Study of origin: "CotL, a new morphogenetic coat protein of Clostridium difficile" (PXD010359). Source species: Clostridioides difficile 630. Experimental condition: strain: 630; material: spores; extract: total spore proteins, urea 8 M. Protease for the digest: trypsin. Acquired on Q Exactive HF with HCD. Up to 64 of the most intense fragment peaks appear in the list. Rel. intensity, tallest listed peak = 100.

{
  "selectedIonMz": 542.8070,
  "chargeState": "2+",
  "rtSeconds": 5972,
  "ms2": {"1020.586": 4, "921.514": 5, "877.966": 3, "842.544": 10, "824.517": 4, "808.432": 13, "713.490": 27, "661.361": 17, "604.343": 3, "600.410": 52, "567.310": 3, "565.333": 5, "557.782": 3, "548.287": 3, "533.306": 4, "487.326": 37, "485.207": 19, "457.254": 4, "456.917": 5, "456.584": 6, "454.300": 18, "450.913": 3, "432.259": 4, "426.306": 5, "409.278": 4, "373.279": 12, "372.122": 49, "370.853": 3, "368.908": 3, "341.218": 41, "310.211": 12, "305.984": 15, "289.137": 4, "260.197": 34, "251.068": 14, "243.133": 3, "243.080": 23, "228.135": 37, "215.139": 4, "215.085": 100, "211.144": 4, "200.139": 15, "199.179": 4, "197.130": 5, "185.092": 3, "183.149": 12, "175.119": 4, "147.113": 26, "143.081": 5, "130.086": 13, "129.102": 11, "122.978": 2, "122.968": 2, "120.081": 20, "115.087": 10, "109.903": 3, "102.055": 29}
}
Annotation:
  147.113 y_1 +K
  260.197 y_2 +I
  373.279 y_3 +I
  487.326 y_4 +N
  600.410 y_5 +I
  713.490 y_6 +L
  842.544 y_7 +E
  243.080 b_2 +C[Pyro-carbamidomethyl]V
  372.122 b_3 +E
  485.207 b_4 +L
  129.102 y_1-H2O
  130.086 y_1-NH3
  824.517 y_7-H2O
  215.085 a_2
  200.139 internal IN-CO
  215.139 internal EL-CO
  228.135 internal IN
  243.133 internal EL
  341.218 internal LIN
  454.300 internal LINI
  102.055 imm E
Candidate: C[Pyro-carbamidomethyl]VELINIIK (fair)
Precursor neutral mass: 1083.599 Da